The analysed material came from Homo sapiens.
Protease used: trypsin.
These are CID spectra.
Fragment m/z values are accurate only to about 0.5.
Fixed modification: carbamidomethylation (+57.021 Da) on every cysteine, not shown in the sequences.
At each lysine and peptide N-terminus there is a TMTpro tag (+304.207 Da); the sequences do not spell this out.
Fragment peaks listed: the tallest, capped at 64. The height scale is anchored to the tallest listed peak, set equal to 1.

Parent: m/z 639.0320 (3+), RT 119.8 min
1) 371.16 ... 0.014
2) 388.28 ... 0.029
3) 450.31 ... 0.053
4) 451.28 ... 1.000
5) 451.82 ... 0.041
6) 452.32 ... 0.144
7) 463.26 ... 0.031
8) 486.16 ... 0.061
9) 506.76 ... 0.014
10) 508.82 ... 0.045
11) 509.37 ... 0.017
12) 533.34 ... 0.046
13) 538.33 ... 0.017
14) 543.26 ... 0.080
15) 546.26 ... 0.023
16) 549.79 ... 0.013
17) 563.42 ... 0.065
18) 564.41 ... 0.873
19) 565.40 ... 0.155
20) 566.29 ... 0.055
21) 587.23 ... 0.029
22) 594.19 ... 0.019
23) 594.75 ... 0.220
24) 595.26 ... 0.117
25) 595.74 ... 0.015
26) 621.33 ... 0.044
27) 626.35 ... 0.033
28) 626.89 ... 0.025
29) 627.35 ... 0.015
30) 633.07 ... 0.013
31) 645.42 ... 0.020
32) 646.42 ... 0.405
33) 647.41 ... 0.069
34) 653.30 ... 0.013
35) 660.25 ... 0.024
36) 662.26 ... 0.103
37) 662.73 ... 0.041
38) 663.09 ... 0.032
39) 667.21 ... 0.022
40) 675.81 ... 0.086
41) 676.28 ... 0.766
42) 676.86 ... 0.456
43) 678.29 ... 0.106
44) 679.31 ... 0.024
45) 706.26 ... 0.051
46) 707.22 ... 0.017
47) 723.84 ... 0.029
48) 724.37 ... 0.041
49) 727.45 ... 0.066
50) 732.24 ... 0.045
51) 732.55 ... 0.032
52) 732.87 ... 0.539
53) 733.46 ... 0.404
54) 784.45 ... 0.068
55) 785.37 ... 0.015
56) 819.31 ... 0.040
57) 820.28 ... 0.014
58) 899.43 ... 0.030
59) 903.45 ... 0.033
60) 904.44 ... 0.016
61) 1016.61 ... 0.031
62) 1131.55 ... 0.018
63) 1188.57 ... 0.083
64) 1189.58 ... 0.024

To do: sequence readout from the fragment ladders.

Given a precursor m/z of 639.0320 and a charge of 3+, the neutral mass equals 1914.074 Da.

y ions in order from the C-terminus, measured from water plus a proton (19.018):
y1 451.28: +432.26 = K(+304.21)
y2 564.41: +113.13 = L/I
y3 727.45: +163.04 = Y
y4 784.45: +57.00 = G
y5 899.43: +114.98 = D
Last y -> MH+ (whole peptide): 1015.65 = residues left unassigned

The b ladder begins at 1.007 (a proton) and is read from the N-terminus:
b2 533.34: +532.33 = a gap that may be D + L/I, or E + V, or M + P, or N + N, after taking off the terminal +304.21 (this step gives no order)
b3 646.42: +113.08 = L/I
b5 903.45: +257.03 = a gap that may be A + W, or C(+57.02) + P, or E + Q, or R + T (this step gives no order)
b6 1016.61: +113.16 = L/I
b7 1131.55: +114.94 = D
b8 1188.57: +57.02 = G
From the end of the b ladder to the whole peptide (MH+, less water): 708.50 = residues left unassigned

Sequence with mass gaps: [gap 532.33]L[gap 257.03]LDGYLK. Any L could be I.

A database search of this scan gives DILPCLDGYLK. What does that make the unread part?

- [+304.2071]-DI: calculated 532.318, observed 532.33
- PC[+57.0215]: calculated 257.083, observed 257.03
Calculated mass 1914.078 Da; observed 1914.074 Da.

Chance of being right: 99%
Assignments: 451.28 is y(1) | 564.41 is y(2) | 727.45 is y(3) | 784.45 is y(4) | 899.43 is y(5) | 450.31 is y(5)++ | 533.34 is b(2) | 646.42 is b(3) | 903.45 is b(5) | 1016.61 is b(6) | 508.82 is b(6)++ | 1131.55 is b(7) | 1188.57 is b(8) | 594.75 is b(8)++ | 676.28 is b(9)++ | 732.87 is b(10)++ | 626.35 is y(8)-H2O++ | 723.84 is b(10)-H2O++ | 565.40 is y(2) iso1 | 647.41 is b(3) iso1 | 785.37 is y(4) iso1 | 904.44 is b(5) iso1 | 1189.58 is b(8) iso1